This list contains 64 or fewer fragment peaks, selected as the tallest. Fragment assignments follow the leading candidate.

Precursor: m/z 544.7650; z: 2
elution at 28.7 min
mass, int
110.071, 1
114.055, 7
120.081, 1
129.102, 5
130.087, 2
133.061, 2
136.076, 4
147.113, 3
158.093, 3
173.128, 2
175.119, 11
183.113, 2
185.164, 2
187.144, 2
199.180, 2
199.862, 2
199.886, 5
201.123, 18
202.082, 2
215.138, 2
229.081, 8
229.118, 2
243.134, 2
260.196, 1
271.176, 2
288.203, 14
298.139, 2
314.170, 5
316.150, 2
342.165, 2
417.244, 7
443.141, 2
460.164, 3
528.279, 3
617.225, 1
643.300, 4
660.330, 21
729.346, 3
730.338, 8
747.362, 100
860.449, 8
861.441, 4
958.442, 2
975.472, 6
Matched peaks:
175.119,y1
288.203,y2
417.244,y3
660.330,y5
747.362,y6
860.449,y7
975.472,y8
114.055,b1
229.081,b2
342.165,b3
158.093,y1-NH3
271.176,y2-NH3
528.279,y4-H2O
643.300,y5-NH3
729.346,y6-H2O
730.338,y6-NH3
958.442,y8-NH3
314.170,a3
173.128,IS-CO internal
183.113,IS-H2O internal
201.123,IS internal
202.082,SN internal
215.138,EL-CO internal
229.118,DI internal
243.134,EL internal
298.139,DIS-H2O internal
316.150,DIS internal
460.164,SNEE internal
Suggested sequence: [Acetyl]-ADISNEELR
Reliability: 99%
Modifications: acetylation on the N-terminus | Elemental formula: C44H73N13O19 | Error: +0.8 ppm | Share of listed intensity explained: 87% | Order not fixed by the main ion series: N5-E6

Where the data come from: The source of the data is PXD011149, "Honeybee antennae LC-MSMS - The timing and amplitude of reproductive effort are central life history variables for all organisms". Sample from Apis mellifera. The digest was prepared with trypsin. MS/MS acquired on Q Exactive.